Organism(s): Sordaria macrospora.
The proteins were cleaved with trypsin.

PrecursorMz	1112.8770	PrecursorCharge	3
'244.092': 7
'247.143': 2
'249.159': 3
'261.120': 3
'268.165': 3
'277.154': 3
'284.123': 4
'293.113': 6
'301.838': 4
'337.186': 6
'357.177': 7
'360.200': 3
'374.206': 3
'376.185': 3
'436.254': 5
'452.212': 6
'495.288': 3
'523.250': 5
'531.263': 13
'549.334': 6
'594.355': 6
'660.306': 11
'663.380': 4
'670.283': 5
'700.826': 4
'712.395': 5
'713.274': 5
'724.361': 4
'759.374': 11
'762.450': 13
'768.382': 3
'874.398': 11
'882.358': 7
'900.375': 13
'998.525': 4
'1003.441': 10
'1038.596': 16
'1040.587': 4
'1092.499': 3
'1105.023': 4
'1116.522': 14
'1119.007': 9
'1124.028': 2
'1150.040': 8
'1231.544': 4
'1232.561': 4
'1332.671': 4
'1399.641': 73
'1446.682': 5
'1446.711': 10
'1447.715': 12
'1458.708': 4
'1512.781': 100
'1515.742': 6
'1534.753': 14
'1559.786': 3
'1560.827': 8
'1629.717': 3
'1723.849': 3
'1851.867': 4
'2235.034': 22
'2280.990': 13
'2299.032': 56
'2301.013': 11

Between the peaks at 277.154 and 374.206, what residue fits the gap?
Here the gap is 97.052, a match for proline (P) with its residue mass of 97.053.

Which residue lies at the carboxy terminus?
That is arginine (R).

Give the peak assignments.
- y14, 1399.641
- y22, 2299.032
- b10, 1038.596
- y11, 1116.522
- y22-H2O, 2280.990
- y6, 531.263
- y8, 759.374
- y7, 660.306
- y9, 874.398
- y10, 1003.441
- b15, 1560.827
- internal PAPAVL, 549.334
- internal PAVLNV, 594.355
- internal PAPA, 337.186
- internal PPQE, 452.212
- internal PAPAV, 436.254
- internal PPQEAM(+15.99), 670.283
- b7, 712.395
- y28(2+), 1446.682
- internal PPQEA, 523.250
- internal PAD, 284.123
- y12, 1231.544
- y4, 360.200
- internal PAV, 268.165
- b2, 277.154
- y16, 1629.717
- b3, 374.206
- a2, 249.159
- internal PAVLN, 495.288

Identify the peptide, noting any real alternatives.
YLPAPAVLNVPPQEAM(+15.99)TEPADLEDVEGNGAGR
Estimated confidence: confident, 99%